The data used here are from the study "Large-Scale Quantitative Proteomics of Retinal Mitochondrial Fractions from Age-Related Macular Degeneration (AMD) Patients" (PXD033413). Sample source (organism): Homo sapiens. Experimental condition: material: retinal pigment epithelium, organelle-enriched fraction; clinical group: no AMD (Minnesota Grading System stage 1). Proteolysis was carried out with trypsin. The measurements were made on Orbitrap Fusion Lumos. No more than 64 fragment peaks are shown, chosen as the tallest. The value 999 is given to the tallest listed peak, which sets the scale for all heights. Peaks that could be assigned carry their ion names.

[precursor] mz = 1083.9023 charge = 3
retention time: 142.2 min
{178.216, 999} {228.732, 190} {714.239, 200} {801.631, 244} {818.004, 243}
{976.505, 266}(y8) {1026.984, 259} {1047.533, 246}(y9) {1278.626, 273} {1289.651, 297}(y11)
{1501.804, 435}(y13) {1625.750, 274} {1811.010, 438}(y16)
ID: VTLSALDTSESSFTPLVVIELAQDVKEETK
Confidence: 60%
Precursor neutral mass: 3248.685 Da